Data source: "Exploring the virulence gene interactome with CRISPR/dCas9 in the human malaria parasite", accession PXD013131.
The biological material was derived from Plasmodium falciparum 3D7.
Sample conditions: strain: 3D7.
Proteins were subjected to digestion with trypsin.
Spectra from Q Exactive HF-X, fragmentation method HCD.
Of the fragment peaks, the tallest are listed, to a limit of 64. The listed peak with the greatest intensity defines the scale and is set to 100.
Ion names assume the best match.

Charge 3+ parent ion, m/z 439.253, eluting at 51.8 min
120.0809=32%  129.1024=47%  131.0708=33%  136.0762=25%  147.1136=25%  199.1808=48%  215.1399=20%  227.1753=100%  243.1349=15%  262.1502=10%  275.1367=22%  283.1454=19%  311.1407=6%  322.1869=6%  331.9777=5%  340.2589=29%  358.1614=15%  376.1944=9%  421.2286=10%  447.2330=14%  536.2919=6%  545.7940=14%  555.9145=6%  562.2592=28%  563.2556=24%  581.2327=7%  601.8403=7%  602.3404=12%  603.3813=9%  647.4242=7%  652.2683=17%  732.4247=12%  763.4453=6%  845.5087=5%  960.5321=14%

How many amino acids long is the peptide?
11 residues in total.

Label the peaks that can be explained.
y1-H2O (129.1024), y1 (147.1136), a2 (199.1808), b2 (227.1753), internal-LED (358.1614), y9-H2O 2+ (536.2919), y10 2+ (601.8403), y5 (603.3813), y6 (732.4247), y7 (845.5087), y8 (960.5321)

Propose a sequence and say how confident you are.
  ILEDIEKNLTK 0.99

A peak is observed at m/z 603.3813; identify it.
m/z 603.3813: y5, the last 5 residues (KNLTK), charge 1+.

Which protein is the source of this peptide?
AP2 domain transcription factor, putative (PF3D7_1107800, Q8IIS4), residues 651 to 661.

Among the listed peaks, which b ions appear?
b2.